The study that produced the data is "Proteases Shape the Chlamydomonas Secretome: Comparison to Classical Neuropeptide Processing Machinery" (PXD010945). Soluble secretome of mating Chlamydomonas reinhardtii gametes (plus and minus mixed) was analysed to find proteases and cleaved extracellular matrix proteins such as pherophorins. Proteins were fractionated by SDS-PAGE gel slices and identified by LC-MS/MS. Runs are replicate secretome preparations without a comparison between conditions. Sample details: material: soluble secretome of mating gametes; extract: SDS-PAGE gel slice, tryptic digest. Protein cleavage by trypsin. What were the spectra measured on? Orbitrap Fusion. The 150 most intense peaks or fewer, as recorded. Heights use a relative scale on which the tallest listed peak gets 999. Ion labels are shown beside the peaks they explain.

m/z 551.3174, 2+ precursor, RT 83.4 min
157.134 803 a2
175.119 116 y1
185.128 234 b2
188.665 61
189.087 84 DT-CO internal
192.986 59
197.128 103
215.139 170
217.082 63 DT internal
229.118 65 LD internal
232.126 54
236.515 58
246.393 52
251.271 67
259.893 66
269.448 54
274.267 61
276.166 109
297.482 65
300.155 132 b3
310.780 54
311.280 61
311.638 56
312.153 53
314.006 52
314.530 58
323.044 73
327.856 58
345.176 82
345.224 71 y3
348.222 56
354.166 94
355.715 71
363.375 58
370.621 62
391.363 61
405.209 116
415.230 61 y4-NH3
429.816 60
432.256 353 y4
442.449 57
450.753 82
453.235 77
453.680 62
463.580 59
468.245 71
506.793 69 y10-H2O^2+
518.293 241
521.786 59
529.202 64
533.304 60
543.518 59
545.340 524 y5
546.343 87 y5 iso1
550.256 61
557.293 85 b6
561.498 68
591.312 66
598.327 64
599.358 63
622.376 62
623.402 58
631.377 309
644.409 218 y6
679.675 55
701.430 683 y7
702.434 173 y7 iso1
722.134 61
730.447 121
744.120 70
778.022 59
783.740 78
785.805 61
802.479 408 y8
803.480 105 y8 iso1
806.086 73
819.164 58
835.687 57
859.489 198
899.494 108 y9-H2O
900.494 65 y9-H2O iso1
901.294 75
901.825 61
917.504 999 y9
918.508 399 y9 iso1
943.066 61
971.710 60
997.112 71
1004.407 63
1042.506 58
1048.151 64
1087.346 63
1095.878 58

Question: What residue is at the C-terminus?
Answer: R = arginine.

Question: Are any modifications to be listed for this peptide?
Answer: No modifications to list.

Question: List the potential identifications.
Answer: ALDTGVLSGLR - 99%